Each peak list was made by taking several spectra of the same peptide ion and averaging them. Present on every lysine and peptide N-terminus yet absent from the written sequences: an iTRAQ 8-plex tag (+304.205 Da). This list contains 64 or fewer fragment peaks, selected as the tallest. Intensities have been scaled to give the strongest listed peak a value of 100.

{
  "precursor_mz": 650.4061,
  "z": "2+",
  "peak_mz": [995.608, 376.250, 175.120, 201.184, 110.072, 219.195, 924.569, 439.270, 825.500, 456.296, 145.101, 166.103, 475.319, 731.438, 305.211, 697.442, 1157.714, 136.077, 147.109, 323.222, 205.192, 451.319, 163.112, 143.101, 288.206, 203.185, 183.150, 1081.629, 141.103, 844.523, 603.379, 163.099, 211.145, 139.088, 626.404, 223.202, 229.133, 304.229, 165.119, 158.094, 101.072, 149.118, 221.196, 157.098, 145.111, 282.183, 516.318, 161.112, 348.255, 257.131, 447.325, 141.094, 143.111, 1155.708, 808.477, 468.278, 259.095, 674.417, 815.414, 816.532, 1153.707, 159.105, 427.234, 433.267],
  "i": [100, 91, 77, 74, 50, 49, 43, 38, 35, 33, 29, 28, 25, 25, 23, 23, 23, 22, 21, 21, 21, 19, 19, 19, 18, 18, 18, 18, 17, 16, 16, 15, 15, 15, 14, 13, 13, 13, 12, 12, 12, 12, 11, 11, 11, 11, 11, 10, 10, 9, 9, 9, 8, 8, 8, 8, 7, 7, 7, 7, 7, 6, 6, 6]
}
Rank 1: AVQAGIPLAR
Certainty: firm, 99%
Modified residues: only the fixed ones | Molecular formula: C51[13C]7H102N17[15N]O15 | Monoisotopic mass: 1298.7977 Da | Source protein: Isoaspartyl dipeptidase (iadA, P39377) | Residues: 270-279 | Species: Escherichia coli
Fragment annotation: 175.12 (y1), 456.30 (y4), 626.40 (y6), 697.44 (y7), 825.50 (y8), 924.57 (y9), 376.25 (b1), 475.32 (b2), 603.38 (b3), 674.42 (b4), 731.44 (b5), 844.52 (b6), 158.09 (y1-NH3), 229.13 (y2-NH3), 439.27 (y4-NH3), 808.48 (y8-NH3), 348.26 (a1), 447.33 (a2), 816.53 (a6), 282.18 (internal PLA), 101.07 (immonium Q), 305.21 (tag ion)

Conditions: Source organism: Escherichia coli. Fragmentation: HCD.